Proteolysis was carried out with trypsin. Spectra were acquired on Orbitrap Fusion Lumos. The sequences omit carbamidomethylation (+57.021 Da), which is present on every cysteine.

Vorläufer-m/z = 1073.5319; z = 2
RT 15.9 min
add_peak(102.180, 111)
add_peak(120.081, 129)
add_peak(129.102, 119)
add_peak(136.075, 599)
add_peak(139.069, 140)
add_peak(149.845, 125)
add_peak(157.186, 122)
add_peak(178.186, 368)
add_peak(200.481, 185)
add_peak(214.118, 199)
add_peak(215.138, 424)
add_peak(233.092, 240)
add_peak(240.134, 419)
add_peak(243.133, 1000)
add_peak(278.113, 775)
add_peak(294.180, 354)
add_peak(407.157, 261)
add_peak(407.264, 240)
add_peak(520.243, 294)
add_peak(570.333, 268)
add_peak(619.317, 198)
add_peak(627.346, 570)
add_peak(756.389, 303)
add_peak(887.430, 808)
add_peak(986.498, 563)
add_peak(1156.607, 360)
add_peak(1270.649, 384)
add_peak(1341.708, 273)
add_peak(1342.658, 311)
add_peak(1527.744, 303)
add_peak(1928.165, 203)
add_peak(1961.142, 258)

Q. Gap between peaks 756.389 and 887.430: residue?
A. Measured gap 131.041 versus residue mass 131.040: a match to methionine (M).

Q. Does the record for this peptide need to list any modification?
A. No, there is none to report.

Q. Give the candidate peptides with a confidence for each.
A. {"LEYNVDAANGIVMEGYLFK": 0.99}

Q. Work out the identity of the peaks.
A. 294.180 y2; 407.264 y3; 570.333 y4; 627.346 y5; 756.389 y6; 887.430 y7; 986.498 y8; 1156.607 y10; 1270.649 y11; 1527.744 y14; 243.133 b2; 520.243 b4; 129.102 y1-H2O; 215.138 a2; 214.118 internal NV; 278.113 internal YN; 407.157 internal EYN; 120.081 imm. F; 136.075 imm. Y

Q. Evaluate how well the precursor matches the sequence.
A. The error is +1.9 ppm, given a calculated m/z of 1073.5299.

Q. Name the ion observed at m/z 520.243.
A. m/z 520.243 is assigned as b4, that is, the first 4 residues (LEYN), charge 1+.

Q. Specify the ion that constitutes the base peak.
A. Peak m/z 243.133 -> b2: the first 2 residues (LE), charge 1+.

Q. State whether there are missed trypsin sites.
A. None present.